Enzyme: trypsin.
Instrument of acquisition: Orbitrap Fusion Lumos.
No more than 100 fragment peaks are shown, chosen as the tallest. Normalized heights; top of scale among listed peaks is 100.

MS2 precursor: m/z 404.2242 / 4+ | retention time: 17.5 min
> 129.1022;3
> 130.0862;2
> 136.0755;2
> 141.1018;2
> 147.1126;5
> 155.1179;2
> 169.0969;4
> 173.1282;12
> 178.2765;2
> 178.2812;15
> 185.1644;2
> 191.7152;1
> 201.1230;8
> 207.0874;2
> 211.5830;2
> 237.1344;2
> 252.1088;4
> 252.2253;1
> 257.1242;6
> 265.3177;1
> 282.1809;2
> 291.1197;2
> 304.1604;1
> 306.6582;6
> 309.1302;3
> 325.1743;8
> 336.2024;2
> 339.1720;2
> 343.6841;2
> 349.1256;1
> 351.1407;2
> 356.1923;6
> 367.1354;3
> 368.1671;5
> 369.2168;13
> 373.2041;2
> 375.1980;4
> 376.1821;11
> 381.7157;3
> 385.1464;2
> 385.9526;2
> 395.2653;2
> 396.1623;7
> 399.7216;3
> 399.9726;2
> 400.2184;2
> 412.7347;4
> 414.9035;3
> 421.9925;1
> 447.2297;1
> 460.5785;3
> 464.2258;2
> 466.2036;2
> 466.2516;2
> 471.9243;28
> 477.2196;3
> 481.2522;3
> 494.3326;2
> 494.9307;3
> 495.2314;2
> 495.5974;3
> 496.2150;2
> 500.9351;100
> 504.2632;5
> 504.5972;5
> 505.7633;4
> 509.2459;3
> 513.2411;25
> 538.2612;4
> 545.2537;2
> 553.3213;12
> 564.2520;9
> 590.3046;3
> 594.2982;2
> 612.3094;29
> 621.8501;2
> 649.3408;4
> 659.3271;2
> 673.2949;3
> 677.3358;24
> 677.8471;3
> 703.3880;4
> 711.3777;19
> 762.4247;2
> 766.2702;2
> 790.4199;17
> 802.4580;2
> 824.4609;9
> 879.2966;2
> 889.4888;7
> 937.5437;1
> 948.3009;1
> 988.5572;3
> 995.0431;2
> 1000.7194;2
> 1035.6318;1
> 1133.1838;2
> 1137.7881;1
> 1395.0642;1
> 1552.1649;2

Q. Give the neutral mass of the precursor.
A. Using (m/z − 1.00728) × 4, the mass is 1612.868 Da.

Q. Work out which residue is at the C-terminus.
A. Lysine, symbol K.

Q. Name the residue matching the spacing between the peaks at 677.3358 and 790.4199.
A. The spacing comes out at 113.0841. That corresponds to leucine or isoleucine (L/I), residue mass 113.0841.

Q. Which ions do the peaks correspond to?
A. 147.1126 -> y(1); 376.1821 -> y(3); 513.2411 -> y(4); 257.1242 -> y(4)²⁺; 612.3094 -> y(5); 306.6582 -> y(5)²⁺; 711.3777 -> y(6); 356.1923 -> y(6)²⁺; 824.4609 -> y(7); 412.7347 -> y(7)²⁺; 937.5437 -> y(8); 553.3213 -> y(10)²⁺; 369.2168 -> y(10)³⁺; 621.8501 -> y(11)²⁺; 414.9035 -> y(11)³⁺; 471.9243 -> y(13)³⁺; 500.9351 -> y(14)³⁺; 201.1230 -> b(2); 509.2459 -> b(5); 677.3358 -> b(7); 339.1720 -> b(7)²⁺; 790.4199 -> b(8); 129.1022 -> y(1)-H2O; 130.0862 -> y(1)-NH3; 495.2314 -> y(4)-H2O; 496.2150 -> y(4)-NH3; 594.2982 -> y(5)-H2O; 659.3271 -> b(7)-H2O; 173.1282 -> a(2); 481.2522 -> a(5); 649.3408 -> a(7); 762.4247 -> a(8); 399.7216 -> precursor-H2O⁴⁺; 141.1018 -> internal PA-CO; 169.0969 -> internal PA; 237.1344 -> internal VH; 252.1088 -> internal NH; 282.1809 -> internal PAI; 309.1302 -> internal GNH; 336.2024 -> internal VVH; 367.1354 -> internal HND; 395.2653 -> internal PAIL; 396.1623 -> internal SGNH; 466.2036 -> internal VHND; 494.3326 -> internal PAILV; 399.9726 -> precursor-H2O⁴⁺ M+1

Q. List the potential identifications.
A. LSGNHPAILVVHNDK (confident, 99%)

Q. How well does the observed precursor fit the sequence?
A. The error is -0.5 ppm relative to the theoretical m/z of 404.2244.

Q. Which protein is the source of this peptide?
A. Probable L-serine dehydratase, beta chain (sdaAB, O34635), residues 142 to 156.

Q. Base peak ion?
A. The m/z 500.9351 peak is y(14)³⁺, meaning the last 14 residues (SGNHPAILVVHNDK), charge 3+.